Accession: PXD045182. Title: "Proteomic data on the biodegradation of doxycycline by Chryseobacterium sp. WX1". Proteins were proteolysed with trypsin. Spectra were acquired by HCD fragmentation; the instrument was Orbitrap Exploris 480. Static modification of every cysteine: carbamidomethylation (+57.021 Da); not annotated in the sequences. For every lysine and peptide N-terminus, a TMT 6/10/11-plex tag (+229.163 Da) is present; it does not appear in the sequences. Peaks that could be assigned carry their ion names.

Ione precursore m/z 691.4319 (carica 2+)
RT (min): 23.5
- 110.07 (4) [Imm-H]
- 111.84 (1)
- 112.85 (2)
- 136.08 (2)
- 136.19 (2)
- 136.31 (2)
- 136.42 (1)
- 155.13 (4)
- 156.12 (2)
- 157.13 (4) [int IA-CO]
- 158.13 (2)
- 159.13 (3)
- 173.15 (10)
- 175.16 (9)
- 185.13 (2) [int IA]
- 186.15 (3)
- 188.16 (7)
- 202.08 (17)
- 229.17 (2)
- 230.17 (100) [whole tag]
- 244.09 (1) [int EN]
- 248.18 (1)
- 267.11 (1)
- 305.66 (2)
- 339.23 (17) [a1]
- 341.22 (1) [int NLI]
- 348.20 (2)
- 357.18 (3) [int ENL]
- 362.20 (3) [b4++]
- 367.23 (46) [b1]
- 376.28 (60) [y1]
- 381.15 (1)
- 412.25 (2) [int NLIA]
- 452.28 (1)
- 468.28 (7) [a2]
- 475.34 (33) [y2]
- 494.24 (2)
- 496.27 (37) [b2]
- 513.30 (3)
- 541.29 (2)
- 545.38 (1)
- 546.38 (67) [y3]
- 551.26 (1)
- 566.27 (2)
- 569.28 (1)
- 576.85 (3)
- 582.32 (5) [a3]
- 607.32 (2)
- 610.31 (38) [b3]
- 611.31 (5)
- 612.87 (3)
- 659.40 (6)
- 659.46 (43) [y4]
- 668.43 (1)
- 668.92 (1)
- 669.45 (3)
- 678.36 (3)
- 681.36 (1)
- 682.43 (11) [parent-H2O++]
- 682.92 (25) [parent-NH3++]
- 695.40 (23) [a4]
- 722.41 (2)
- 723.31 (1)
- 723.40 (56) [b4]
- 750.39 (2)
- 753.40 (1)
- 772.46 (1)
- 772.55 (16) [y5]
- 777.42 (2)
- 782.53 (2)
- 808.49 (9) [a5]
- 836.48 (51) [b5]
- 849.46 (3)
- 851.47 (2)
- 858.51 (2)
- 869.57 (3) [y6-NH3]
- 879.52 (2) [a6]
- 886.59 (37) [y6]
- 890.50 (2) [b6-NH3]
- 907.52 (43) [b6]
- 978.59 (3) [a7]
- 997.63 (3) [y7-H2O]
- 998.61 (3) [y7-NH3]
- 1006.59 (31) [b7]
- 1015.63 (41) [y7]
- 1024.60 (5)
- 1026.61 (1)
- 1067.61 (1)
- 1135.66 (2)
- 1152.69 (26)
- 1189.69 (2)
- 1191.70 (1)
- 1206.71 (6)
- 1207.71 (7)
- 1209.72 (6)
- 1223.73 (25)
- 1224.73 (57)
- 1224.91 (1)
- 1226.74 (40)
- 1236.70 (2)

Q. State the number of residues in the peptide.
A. Its length is 8 residues.

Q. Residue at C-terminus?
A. Lysine (K).

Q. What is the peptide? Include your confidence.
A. HENLIAVK (prob. 99%)